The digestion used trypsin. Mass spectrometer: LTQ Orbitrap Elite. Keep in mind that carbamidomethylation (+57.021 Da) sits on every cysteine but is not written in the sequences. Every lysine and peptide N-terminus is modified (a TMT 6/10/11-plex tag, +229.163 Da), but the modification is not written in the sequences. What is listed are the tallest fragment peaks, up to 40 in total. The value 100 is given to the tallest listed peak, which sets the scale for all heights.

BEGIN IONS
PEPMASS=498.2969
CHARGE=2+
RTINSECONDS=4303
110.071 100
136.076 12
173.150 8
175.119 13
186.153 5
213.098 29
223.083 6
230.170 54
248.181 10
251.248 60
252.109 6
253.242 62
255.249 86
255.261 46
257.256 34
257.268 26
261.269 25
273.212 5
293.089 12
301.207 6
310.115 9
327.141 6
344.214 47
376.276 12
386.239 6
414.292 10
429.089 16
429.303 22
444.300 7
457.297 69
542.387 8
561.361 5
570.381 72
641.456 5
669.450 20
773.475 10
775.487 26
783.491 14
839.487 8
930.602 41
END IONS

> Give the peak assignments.
213.098,y2 +HG
327.141,y3 +N
344.214,b1 +N
457.297,b2 +L
570.381,b3 +L
669.450,b4 +V
783.491,b5 +N
310.115,y3-NH3
429.303,a2
542.387,a3
641.456,a4
110.071,H immonium
230.170,intact tag

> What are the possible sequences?
NLLVNHG
Match probability: 0.98
Could also be: n/a